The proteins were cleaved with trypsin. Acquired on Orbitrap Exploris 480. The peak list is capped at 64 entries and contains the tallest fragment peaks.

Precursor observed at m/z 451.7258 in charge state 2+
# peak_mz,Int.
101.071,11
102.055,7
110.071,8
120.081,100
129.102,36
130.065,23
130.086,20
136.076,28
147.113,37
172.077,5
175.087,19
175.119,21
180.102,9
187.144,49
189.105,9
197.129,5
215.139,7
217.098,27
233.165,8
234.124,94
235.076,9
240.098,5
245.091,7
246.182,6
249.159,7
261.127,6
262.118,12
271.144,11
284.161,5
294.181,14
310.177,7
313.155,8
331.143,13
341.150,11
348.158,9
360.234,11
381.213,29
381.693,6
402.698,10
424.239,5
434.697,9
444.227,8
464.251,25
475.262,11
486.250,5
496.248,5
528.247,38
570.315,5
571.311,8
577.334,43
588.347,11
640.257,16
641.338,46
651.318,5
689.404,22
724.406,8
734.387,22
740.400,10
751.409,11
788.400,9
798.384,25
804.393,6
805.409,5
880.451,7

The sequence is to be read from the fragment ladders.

The precursor's neutral mass is 901.437 Da, given m/z 451.7258 and charge 2+.

Reading from the C-terminal end, the y series starts at water plus a proton (19.018):
y1 147.113: +128.095 = K
y2 294.181: +147.068 = F
y3 381.213: +87.032 = S
y4 528.247: +147.034 = M(+15.99)
y5 641.338: +113.091 = L/I
y6 788.400: +147.062 = F
Final y -> MH+: 114.04 = N

NFLM(ox)SFK is the matched peptide, and its calculated mass is 901.437 Da. The mass differences alone cannot distinguish L from I.

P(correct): 99%
Assigned peaks: 120.081 is immonium F | 129.102 is y1-H2O | 130.086 is y1-NH3 | 147.113 is y1 | 234.124 is a2 | 245.091 is b2-NH3 | 262.118 is b2 | 294.181 is y2 | 348.158 is internal LM(ox)S | 381.213 is y3 | 464.251 is y4-CH4SO | 528.247 is y4 | 577.334 is y5-CH4SO | 641.338 is y5 | 724.406 is y6-CH4SO | 788.400 is y6